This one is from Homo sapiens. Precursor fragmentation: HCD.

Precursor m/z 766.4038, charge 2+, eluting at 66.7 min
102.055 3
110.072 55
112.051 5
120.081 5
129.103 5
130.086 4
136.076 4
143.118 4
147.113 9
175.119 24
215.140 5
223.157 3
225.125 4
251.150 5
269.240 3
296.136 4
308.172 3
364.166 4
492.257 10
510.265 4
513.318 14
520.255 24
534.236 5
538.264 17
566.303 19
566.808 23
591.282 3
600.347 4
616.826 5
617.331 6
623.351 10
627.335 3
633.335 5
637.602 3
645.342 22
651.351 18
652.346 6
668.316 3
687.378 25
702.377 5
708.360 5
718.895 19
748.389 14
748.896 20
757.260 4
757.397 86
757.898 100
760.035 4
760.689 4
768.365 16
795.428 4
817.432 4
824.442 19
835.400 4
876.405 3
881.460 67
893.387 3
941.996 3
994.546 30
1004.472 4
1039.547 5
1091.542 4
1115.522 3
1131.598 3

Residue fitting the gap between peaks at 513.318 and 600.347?
The two peaks differ by 87.029; this matches serine (S), residue mass 87.032.

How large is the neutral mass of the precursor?
With 1.00728 as the proton mass, (m/z − 1.00728) × 2 = 1530.793 Da.

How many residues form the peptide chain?
Peptide length = 14 residues.

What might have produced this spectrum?
- ELGTHLGHSSPQIR (firm, 99%)

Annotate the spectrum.
175.119 -> y1 | 513.318 -> y4 | 600.347 -> y5 | 687.378 -> y6 | 824.442 -> y7 | 881.460 -> y8 | 994.546 -> y9 | 1131.598 -> y10 | 566.303 -> y10^2+ | 616.826 -> y11^2+ | 645.342 -> y12^2+ | 538.264 -> b5 | 651.351 -> b6 | 708.360 -> b7 | 225.125 -> b2-H2O | 520.255 -> b5-H2O | 633.335 -> b6-H2O | 102.055 -> a1 | 215.140 -> a2 | 510.265 -> a5 | 623.351 -> a6 | 757.397 -> precursor-H2O^2+ | 757.898 -> precursor-NH3^2+ | 223.157 -> int HL-CO | 251.150 -> int HL | 296.136 -> int GTH | 308.172 -> int HLG | 110.072 -> immonium H | 566.808 -> y10^2+ isotope | 617.331 -> y11^2+ isotope

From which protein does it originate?
Rho GTPase-activating protein 31 (ARHGAP31, Q2M1Z3), residues 1045 to 1058.

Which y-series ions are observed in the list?
y1, y4, y5, y6, y7, y8, y9, y10, y11 and y12.

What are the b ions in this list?
b5, b6 and b7.

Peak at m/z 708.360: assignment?
The signal at m/z 708.360 is annotated b7: the first 7 residues (ELGTHLG), charge 1+.